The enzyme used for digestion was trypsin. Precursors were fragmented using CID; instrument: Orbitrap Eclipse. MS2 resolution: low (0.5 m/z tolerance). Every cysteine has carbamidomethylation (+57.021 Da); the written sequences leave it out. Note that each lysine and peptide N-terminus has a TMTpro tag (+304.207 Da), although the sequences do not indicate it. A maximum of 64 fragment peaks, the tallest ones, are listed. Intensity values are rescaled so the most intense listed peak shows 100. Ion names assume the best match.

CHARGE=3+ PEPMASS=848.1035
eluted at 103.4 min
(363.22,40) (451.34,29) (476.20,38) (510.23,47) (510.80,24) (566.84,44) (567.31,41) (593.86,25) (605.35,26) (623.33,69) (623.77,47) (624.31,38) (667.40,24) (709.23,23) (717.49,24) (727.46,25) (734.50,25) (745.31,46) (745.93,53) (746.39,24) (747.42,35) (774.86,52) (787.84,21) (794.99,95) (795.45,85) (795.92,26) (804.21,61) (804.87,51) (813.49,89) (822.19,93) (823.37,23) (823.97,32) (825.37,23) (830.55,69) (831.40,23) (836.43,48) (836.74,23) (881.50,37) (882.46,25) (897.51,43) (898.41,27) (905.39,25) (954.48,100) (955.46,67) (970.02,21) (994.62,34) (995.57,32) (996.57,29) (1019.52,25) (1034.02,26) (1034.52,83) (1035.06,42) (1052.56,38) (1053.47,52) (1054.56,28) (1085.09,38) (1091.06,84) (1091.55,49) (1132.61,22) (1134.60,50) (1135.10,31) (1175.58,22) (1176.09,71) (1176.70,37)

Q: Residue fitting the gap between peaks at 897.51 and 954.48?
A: Taking the difference yields 56.97, in agreement with glycine (G), residue mass 57.02.

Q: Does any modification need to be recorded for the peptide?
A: No modifications to list.

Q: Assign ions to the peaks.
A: 363.22 y3; 476.20 y4; 605.35 y5; 717.49 b4; 734.50 y6; 745.31 b11 2+; 794.99 b12 2+; 897.51 y7; 898.41 y7 M+1; 954.48 y8; 955.46 y8 M+1; 1019.52 b7; 1034.02 b16 2+; 1053.47 y9; 1054.56 y9 M+1; 1132.61 b8; 1175.58 b19-H2O 2+

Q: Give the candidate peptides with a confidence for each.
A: ILDACAALLDEVGYEELSTR, 0.99